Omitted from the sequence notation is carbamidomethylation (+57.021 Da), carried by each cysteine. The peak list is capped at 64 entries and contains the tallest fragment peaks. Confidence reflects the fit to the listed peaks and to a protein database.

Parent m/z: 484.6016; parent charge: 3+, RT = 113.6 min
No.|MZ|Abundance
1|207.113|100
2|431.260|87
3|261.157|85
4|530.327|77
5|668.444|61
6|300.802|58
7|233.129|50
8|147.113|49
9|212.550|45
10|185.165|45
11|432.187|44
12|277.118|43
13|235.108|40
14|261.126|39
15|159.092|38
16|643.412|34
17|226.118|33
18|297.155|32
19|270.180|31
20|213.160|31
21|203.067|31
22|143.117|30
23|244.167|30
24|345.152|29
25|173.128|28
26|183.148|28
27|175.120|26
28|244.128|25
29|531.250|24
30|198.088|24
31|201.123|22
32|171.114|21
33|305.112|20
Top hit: SFNTVPYIVGINK - confident
PTMs: none; Calculated mass: 1450.7820 Da; Precursor error: +0.7 ppm; Observed mass: 1450.783 Da; Order not shown by the fragments: S1-F2, N3-Y7, G10-I11
Fragment ions: 143.117 (internal GI-CO), 147.113 (y1), 171.114 (internal GI), 173.128 (internal TV-CO), 185.165 (internal IV-CO), 201.123 (internal TV), 207.113 (a2), 213.160 (internal IV), 235.108 (b2), 244.128 (y2-NH3), 261.157 (y2), 270.180 (internal IVG), 431.260 (y4), 432.187 (b4-H2O), 530.327 (y5), 531.250 (b5-H2O), 643.412 (y6)

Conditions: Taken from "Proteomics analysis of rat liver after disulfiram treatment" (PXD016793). Taxonomy: Rattus norvegicus. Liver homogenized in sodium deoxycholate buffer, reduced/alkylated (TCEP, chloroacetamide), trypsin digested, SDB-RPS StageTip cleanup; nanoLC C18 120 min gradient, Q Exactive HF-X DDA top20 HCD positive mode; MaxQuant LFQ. Recorded for this sample: strain: Sprague-Dawley; material: liver; treatment: disulfiram; dose: 100 mg/kg body weight; medium: standard diet; time: 12 weeks. Digestion of the proteins employed trypsin. Peptides were fragmented with HCD.